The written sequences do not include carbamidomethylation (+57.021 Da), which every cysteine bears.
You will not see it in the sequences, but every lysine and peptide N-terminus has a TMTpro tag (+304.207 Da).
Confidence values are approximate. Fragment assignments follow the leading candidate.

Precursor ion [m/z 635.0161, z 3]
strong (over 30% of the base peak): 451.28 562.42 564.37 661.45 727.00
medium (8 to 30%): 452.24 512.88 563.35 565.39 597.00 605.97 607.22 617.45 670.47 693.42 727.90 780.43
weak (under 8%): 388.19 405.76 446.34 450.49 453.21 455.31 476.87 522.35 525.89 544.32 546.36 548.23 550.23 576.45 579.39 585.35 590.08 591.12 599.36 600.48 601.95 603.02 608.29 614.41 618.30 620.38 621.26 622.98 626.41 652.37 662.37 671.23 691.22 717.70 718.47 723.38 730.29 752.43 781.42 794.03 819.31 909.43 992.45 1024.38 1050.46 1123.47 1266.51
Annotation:
451.28: y1
564.37: y2
693.42: y3
780.43: y4
626.41: y9++
652.37: b3
723.38: b4
909.43: b6
1024.38: b7
512.88: b7++
1123.47: b8
562.42: b8++
605.97: b9++
670.47: b10++
727.00: b11++
546.36: y2-H2O
617.45: y9-H2O++
597.00: b9-H2O++
661.45: b10-H2O++
452.24: y1 isotope
565.39: y2 isotope
781.42: y4 isotope
Shortlist:
- SMEASVDVSELK (prob. 0.99)
Modifications: only the fixed ones
Molecular formula: C69[13C]14H141N15[15N]4O28S
Calculated monoisotopic mass: 1902.0265 Da
Bonds covered: 8 of 11
From protein: Protein AHNAK2 (AHNAK2, Q8IVF2)
Position in protein: 4151-4162
Observed mass: 1902.026 Da
Residues the ladder does not order: S1-E3, S5-V6

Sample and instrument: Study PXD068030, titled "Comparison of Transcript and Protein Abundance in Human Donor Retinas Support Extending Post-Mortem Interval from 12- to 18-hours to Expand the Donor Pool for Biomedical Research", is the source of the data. The sample analysed here came from Homo sapiens. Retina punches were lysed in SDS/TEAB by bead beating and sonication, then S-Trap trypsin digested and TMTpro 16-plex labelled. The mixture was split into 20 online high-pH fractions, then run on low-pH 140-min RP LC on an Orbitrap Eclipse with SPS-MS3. The sample: material: retina (macular punch inferior to fovea); mixed in multiplex: post-mortem interval 12 h and 18 h, 7 donors; fraction: high pH fraction 22% acetonitrile. The protease used was trypsin. The spectra come from Orbitrap Eclipse, and fragmentation was by CID. MS2 resolution: low (0.5 m/z tolerance).